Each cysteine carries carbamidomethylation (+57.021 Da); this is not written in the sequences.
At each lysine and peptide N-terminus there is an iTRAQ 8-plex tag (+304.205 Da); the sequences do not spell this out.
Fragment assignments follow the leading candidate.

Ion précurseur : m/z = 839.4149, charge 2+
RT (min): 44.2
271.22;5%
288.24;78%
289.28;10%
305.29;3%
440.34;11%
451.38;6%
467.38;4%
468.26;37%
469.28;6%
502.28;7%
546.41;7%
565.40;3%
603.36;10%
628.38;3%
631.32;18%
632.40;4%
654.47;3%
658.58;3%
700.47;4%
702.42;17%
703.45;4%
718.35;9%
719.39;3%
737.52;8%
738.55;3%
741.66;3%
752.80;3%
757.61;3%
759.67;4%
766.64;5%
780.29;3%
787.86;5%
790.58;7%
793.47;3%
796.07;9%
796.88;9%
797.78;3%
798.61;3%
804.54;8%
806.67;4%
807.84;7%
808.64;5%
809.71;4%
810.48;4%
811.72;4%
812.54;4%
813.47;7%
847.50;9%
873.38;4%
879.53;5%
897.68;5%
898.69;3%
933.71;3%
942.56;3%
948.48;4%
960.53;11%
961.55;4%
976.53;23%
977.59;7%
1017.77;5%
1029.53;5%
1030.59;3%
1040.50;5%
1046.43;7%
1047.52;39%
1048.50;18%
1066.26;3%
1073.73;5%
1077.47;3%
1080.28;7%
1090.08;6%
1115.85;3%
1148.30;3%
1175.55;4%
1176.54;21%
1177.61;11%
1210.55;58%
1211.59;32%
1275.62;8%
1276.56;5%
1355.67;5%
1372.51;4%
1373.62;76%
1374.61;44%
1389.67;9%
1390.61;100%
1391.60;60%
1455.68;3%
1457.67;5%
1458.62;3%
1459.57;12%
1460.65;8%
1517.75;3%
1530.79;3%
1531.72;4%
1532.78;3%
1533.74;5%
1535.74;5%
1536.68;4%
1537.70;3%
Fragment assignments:
* 1390.61 = b9
* 288.24 = y2
* 1391.60 = b9 iso1
* 1210.55 = y10
* 1047.52 = y9
* 468.26 = b1
* 1211.59 = y10 iso1
* 976.53 = b5
* 1176.54 = b7
* 1048.50 = y9 iso1
* 631.32 = b2 or y5
* 702.42 = y6
* 1177.61 = b7 iso1
* 960.53 = y8
* 440.34 = a1
* 603.36 = a2
* 847.50 = b4
* 718.35 = b3
* 1275.62 = b8
* 502.28 = y4
* 977.59 = b5 iso1
* 813.47 = y7-H2O
* 469.28 = b1 iso1
* 271.22 = y2-NH3
* 1276.56 = b8 iso1
* 703.45 = y6 iso1
* 961.55 = y8 iso1
* 948.48 = a5
* 700.47 = b3-H2O
* 719.39 = b3 iso1
* 942.56 = y8-H2O
Proposed peptide: YYSEEAEVDLR
Confidence: 0.99
Modified residues: only the fixed ones | Calculated monoisotopic mass: 1676.8200 Da | Explained intensity: 59% | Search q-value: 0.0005 | Observed mass: 1676.815 Da

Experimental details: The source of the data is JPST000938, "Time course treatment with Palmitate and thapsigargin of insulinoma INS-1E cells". The sample comes from Rattus rattus. Recorded for this sample: material: INS-1E insulinoma cells; strain: INS-1E. Protease for the digest: trypsin. The fragmentation method was CID, and the measurements were made on LTQ Orbitrap Velos. The fragment scans are low resolution (about ±0.5 m/z).